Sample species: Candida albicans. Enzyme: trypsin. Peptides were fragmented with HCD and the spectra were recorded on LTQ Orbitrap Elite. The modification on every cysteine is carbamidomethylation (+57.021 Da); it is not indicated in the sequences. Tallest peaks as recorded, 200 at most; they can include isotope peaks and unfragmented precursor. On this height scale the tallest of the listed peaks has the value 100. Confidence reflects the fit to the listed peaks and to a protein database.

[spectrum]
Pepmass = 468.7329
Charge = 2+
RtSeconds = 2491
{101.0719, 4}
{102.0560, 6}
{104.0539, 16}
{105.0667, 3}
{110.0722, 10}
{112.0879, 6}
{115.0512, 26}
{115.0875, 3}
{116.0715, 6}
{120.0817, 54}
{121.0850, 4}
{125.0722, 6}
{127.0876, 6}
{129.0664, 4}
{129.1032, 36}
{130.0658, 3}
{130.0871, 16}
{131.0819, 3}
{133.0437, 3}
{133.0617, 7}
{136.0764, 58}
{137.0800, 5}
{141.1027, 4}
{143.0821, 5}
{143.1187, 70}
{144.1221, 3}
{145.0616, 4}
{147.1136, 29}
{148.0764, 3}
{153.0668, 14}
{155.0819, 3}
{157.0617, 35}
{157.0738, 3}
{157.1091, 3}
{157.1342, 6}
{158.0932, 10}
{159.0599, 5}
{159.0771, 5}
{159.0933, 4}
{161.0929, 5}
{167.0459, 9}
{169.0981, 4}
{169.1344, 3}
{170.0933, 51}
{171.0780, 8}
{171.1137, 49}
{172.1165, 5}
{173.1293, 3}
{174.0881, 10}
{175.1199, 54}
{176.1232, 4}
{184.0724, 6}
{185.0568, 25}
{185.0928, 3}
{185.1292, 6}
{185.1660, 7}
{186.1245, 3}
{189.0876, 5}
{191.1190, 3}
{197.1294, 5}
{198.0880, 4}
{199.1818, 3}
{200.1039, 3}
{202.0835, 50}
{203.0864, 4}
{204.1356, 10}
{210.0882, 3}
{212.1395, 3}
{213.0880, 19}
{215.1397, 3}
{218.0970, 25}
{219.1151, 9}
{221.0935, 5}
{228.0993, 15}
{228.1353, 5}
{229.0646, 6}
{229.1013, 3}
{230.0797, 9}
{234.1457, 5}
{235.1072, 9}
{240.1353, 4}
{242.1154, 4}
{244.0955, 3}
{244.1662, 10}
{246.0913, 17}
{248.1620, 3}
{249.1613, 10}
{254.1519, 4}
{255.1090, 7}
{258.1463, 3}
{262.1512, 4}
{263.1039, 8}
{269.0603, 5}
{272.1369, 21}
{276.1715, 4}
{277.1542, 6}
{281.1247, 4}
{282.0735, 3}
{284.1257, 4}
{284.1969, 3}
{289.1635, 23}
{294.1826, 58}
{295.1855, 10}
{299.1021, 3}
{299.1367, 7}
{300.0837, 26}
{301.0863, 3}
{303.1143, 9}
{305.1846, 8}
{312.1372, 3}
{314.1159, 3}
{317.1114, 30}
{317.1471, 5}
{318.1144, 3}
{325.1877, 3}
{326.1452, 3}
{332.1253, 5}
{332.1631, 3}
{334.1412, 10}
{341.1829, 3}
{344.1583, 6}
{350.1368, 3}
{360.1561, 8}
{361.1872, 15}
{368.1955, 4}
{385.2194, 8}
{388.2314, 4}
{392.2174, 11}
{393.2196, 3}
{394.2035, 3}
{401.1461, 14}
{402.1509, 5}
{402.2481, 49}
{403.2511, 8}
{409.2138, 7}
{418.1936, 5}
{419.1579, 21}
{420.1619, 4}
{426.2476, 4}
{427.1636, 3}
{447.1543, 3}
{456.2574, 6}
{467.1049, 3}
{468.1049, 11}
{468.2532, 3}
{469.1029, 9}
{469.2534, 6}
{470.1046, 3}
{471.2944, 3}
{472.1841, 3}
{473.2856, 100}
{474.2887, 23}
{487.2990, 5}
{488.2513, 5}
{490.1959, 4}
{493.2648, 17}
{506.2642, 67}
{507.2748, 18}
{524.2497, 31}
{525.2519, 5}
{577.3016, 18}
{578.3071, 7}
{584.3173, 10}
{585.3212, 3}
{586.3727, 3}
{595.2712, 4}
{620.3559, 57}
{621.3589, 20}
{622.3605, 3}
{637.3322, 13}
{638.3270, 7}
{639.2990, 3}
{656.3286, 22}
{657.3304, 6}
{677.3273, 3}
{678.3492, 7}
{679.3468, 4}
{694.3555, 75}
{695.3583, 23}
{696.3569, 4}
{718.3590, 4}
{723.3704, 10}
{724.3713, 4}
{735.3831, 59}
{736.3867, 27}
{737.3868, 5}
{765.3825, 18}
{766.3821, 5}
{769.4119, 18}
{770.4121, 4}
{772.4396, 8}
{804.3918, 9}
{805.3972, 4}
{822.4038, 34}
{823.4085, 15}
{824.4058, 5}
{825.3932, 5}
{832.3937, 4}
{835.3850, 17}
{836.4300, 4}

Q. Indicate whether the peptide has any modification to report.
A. No modifications to list.

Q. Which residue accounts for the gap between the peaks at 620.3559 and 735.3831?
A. The gap is 115.0272, which matches aspartate (D), residue mass 115.0269.

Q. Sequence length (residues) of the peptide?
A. The peptide is 8 residues long.

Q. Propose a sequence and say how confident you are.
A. SNDFALNR - near certain, 99%

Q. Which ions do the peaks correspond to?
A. immonium R-NH3 = 112.0879 | immonium F = 120.0817 | immonium F M+1 = 121.0850 | y1-H2O = 157.1091 | y1-NH3 = 158.0932 | a2 = 174.0881 | y1 = 175.1199 | y1 M+1 = 176.1232 | b2-H2O = 184.0724 | b2-NH3 = 185.0568 | b2 = 202.0835 | b2 M+1 = 203.0864 | y2-NH3 = 272.1369 | y2 = 289.1635 | b3-H2O = 299.1021 | b3-NH3 = 300.0837 | b3-NH3 M+1 = 301.0863 | b3 = 317.1114 | b3 M+1 = 318.1144 | DFA internal = 334.1412 | y6++ = 368.1955 | y3-NH3 = 385.2194 | y3 = 402.2481 | y3 M+1 = 403.2511 | b4-NH3 = 447.1543 | y4-NH3 = 456.2574 | y4 = 473.2856 | y4 M+1 = 474.2887 | y5 = 620.3559 | y5 M+1 = 621.3589 | y5 M+2 = 622.3605 | y6-NH3 = 718.3590 | y6 = 735.3831 | y6 M+1 = 736.3867 | y6 M+2 = 737.3868 | y7-NH3 = 832.3937
Another precursor seems to contribute: LGSTAPDFK (2+, m/z 468.25): y1 = 147.1136 | b2 = 171.1137 | b3 = 258.1463 | y2 = 294.1826 | y3 = 409.2138 | y4 = 506.2642 | y5 = 577.3016 | y6 = 678.3492 | y7 = 765.3825 | y8 = 822.4038